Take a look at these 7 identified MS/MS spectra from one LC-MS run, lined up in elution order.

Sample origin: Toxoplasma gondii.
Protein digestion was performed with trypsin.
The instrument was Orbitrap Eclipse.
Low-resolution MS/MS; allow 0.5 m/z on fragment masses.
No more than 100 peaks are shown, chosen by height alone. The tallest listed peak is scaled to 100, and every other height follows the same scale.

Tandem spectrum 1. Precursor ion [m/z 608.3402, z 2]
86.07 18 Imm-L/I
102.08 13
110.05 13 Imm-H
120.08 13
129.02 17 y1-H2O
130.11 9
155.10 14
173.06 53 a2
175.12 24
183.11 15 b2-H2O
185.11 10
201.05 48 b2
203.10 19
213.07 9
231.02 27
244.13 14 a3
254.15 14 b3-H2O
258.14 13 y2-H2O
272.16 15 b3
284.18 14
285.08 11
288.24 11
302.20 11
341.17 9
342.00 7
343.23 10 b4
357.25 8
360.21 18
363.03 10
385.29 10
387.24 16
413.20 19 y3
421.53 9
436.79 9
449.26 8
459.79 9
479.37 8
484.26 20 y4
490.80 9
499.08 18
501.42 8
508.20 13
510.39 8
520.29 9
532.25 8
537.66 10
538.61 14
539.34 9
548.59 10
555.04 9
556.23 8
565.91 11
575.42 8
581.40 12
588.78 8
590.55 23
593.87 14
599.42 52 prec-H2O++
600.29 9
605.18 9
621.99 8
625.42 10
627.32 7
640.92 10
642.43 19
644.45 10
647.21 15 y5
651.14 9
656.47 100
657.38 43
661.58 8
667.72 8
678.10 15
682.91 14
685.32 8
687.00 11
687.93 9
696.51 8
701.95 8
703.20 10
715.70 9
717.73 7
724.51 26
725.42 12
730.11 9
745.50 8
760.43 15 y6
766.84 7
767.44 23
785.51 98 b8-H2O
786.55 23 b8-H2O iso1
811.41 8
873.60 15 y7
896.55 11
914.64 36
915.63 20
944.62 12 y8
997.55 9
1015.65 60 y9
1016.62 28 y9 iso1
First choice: VTAAILYAHEK
Assignment confidence: 99%
Share of listed intensity explained: 36% | Source protein: C2 domain-containing protein (TGME49_203240, S8GE76) | Residues the ladder does not order: V1-T2, H9-K11

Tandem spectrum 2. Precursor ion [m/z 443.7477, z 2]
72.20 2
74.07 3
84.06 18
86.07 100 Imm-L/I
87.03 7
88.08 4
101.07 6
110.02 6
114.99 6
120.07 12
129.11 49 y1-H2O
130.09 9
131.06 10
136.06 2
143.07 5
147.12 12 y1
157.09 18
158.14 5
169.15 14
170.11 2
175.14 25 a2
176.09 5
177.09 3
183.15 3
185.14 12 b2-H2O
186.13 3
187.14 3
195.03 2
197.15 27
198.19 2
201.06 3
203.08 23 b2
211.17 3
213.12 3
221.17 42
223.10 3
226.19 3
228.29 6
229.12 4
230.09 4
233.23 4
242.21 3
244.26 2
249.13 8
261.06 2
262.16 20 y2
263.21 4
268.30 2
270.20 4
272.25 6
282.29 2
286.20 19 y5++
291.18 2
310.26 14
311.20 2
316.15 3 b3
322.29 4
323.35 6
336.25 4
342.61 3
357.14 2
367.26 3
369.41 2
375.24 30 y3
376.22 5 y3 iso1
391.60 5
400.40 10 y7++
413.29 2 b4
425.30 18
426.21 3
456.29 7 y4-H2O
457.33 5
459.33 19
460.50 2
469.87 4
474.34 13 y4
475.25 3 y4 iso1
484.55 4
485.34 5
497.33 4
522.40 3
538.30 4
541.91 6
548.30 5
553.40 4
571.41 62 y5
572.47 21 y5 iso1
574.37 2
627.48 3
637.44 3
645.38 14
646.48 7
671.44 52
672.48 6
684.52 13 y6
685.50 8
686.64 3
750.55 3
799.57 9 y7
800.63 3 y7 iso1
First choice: SDLPVIDK
Assignment confidence: 99%
Share of listed intensity explained: 46% | Source protein: Autophagy-related protein (TGME49_254120, A0A125YKY6) | Residues the ladder does not order: none

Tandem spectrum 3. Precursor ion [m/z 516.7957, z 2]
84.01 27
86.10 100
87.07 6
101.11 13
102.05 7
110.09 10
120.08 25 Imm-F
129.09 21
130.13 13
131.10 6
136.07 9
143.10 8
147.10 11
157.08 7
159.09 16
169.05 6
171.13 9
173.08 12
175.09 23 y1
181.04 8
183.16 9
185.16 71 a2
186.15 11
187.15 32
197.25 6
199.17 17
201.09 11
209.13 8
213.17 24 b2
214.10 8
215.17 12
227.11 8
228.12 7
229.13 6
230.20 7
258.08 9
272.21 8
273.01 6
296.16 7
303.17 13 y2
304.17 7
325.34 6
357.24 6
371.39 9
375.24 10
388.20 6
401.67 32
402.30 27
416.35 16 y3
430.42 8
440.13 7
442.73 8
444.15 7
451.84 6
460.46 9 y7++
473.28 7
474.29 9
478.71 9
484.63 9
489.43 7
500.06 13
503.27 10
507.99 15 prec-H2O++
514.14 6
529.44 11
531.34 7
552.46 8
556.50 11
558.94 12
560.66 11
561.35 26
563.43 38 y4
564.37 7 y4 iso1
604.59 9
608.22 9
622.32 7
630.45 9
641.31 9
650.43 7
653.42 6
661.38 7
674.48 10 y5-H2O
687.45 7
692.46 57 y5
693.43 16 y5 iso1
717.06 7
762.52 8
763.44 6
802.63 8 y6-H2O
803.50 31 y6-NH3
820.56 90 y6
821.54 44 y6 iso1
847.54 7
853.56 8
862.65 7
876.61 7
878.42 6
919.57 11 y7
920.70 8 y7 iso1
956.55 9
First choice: LVQEFLQR
Assignment confidence: 99%
Share of listed intensity explained: 37% | Source protein: Uncharacterized protein (TGME49_286230, S8GGR3) | Residues the ladder does not order: none

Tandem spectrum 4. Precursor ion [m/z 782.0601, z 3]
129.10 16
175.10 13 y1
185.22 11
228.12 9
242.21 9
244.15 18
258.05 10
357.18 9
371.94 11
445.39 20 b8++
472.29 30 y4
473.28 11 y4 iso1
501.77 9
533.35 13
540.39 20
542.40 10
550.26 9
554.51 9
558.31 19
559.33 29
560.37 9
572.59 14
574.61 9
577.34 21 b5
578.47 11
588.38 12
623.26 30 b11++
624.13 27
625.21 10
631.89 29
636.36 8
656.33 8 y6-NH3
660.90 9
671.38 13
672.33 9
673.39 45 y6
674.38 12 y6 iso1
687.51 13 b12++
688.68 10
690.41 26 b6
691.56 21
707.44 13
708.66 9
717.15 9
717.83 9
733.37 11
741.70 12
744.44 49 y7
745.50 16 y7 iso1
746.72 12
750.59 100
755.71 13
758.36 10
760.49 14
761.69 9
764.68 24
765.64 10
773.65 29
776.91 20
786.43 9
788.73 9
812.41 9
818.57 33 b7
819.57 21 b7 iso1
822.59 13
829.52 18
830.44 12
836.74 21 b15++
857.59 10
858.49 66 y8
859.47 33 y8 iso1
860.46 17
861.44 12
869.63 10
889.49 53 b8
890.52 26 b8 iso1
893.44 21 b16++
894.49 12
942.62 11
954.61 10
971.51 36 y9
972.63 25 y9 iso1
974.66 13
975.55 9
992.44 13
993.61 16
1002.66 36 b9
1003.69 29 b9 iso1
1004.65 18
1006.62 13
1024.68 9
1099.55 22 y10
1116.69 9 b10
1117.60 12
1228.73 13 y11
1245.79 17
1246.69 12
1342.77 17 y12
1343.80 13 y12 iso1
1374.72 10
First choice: RYGAELQALNEQLNANSPAER
Assignment confidence: 99%
Share of listed intensity explained: 43% | Source protein: Protein phosphatase 2C domain-containing protein (TGME49_218590, S8FZM1) | Residues the ladder does not order: R1-E5, P18-E20

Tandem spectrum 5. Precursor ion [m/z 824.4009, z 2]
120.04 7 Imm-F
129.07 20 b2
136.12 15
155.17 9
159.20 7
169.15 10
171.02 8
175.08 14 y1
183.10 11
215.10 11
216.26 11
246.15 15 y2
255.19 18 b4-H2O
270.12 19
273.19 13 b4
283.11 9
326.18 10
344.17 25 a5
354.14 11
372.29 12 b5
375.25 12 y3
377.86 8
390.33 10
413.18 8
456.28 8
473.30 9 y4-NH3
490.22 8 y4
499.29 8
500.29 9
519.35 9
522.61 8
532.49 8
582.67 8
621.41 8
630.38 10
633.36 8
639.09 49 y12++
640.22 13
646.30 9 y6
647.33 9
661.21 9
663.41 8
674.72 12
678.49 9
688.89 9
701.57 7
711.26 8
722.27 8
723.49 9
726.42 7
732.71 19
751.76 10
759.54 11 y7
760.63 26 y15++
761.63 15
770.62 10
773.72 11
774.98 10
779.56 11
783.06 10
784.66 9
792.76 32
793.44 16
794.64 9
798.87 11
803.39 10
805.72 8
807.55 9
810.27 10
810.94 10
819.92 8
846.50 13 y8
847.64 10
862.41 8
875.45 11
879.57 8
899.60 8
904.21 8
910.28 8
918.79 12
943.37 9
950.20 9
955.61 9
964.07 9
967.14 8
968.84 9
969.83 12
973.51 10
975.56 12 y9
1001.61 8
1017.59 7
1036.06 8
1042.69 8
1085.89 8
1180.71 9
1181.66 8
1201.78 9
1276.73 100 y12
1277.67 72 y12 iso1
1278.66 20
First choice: GASGVPGFESLGVDEAR
Assignment confidence: 99%
Share of listed intensity explained: 35% | Source protein: RNA pseudouridine synthase superfamily protein (TGME49_306660, S8EVM2) | Residues the ladder does not order: G1-A2, S3-G4, P6-F8, G12-V13

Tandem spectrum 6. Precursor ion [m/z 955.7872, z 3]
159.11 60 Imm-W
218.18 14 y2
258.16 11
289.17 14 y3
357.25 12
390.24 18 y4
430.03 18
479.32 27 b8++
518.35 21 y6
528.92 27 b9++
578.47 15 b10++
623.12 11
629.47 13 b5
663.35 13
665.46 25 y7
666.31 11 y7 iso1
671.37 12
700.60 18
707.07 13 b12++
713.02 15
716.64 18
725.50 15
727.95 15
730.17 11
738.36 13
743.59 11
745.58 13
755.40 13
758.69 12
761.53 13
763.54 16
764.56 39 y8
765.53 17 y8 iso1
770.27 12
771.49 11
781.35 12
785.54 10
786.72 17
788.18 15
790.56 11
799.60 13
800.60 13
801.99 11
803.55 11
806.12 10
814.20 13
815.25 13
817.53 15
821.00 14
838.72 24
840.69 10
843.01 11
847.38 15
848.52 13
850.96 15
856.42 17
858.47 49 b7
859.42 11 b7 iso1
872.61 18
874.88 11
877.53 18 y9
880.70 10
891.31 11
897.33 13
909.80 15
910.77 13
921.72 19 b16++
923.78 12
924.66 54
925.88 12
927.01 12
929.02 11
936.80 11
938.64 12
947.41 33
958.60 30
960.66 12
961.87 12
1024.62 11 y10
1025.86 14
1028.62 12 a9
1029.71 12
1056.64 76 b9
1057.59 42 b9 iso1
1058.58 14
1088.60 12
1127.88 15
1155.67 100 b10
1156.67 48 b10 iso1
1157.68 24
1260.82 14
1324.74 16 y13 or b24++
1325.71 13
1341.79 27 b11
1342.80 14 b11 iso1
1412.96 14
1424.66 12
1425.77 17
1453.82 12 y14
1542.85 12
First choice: RVEEDNDVVVWAEGNEM(+15.99)IVM(+15.99)GATAAK
Assignment confidence: 99%
Share of listed intensity explained: 43% | Source protein: FUSE-binding protein 2 / KH-type splicing regulatory protein (FUBP2, A0A125YI48) | Residues the ladder does not order: R1-D5, N6-D7, E13-E16, G21-A22, A25-K26

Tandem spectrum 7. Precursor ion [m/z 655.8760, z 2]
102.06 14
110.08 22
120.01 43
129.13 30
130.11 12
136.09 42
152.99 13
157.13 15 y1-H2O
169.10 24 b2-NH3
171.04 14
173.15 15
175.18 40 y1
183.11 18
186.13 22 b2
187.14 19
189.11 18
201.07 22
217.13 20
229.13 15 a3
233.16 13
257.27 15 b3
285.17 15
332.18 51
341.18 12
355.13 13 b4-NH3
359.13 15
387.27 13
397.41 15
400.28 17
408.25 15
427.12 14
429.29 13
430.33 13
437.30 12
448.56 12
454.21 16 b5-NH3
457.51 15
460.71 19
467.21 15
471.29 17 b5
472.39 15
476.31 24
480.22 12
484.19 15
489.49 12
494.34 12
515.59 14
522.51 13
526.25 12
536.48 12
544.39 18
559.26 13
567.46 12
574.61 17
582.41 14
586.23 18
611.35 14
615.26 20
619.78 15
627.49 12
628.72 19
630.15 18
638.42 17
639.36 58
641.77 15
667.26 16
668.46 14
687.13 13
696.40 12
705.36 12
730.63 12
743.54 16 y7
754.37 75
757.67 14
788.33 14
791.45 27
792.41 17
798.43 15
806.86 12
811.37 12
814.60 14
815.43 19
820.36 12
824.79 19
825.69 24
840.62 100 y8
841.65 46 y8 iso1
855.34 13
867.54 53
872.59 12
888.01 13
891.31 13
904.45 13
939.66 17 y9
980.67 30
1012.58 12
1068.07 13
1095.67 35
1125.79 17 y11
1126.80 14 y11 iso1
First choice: GQADVPLTALLGR
Assignment confidence: 90%
Share of listed intensity explained: 20% | Source protein: Zinc carboxypeptidase, putative (TGME49_253170, S8FDR8) | Residues the ladder does not order: G1-Q2, L7-G12